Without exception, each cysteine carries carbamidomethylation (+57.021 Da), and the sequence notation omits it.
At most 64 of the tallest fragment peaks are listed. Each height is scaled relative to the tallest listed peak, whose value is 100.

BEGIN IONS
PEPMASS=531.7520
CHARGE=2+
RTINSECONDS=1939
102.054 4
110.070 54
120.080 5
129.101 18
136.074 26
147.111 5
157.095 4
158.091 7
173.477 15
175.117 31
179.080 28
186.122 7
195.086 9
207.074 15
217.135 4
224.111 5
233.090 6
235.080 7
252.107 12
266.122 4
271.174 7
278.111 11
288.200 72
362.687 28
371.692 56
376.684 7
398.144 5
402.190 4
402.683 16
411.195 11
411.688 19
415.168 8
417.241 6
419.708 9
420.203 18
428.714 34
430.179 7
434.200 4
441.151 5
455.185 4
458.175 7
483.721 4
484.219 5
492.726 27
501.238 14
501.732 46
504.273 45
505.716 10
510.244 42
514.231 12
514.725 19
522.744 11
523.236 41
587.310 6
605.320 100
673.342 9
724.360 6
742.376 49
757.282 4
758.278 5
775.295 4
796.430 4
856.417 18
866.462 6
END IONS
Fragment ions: 102.054 E immonium, 110.070 H immonium, 136.074 Y immonium, 158.091 y1-NH3, 175.117 y1, 179.080 a1, 207.074 b1, 224.111 internal NH-CO, 252.107 internal NH, 271.174 y2-NH3, 288.200 y2, 362.687 y6-H2O(2+), 371.692 y6(2+), 417.241 y3, 419.708 y7-H2O(2+), 420.203 y7-NH3(2+), 428.714 y7(2+), 430.179 a3, 441.151 b3-NH3, 455.185 internal HTSE, 458.175 b3, 504.273 y4, 522.744 precursor-H2O(2+), 523.236 precursor-NH3(2+), 587.310 y5-H2O, 605.320 y5, 724.360 y6-H2O, 742.376 y6, 757.282 b6-H2O, 775.295 b6, 856.417 y7
What it could be:
- [Carbamyl]-YNHTSEIR (prob. 90%)
Modified residues: carbamylation on the N-terminus; Chemical formula: C44H67N15O16; Intensity explained: 66%; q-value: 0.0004; Source protein: Gastrotropin-like protein (ROHU_003058, A0A498LG54); Position in protein: 98-105; Taxon: Labeo rohita; Observed mass: 1061.489 Da

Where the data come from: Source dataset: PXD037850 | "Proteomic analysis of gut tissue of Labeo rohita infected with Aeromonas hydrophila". The material is from Labeo rohita. Sample details: material: intestine tissue; treatment: vehicle (PBS injection); time: 48 hours post infection. The proteins had been digested by trypsin. Which instrument and fragmentation? Orbitrap Fusion and HCD.